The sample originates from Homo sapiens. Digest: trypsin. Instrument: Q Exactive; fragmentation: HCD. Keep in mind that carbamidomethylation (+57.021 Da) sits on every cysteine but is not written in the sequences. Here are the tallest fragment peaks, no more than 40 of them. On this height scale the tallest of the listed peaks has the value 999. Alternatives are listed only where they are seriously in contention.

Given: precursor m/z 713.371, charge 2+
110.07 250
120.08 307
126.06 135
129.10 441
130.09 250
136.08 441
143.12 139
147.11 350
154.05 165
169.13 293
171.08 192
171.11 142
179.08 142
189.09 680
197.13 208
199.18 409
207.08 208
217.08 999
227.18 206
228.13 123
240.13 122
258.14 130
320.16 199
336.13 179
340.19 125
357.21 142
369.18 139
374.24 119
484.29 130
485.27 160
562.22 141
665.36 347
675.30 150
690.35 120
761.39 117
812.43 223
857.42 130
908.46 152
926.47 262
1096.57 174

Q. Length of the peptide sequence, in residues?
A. Peptide length = 12 residues.

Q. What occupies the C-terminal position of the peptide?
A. That is lysine (K).

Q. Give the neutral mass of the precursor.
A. Evaluating 2 × (m/z − 1.00728) gives 1424.727 Da.

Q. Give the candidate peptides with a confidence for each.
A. SELGLNFYQQVK [near certain]

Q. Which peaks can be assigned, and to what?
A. 120.08 (imm(F)), 129.10 (y1-H2O), 130.09 (y1-NH3), 136.08 (imm(Y)), 143.12 (int(LG-CO)), 147.11 (y1), 171.11 (int(LG)), 189.09 (a2), 217.08 (b2), 228.13 (int(LN)), 357.21 (y3-NH3), 369.18 (b4-H2O), 374.24 (y3), 484.29 (y4-H2O), 485.27 (y4-NH3), 665.36 (y5), 812.43 (y6), 926.47 (y7), 1096.57 (y9)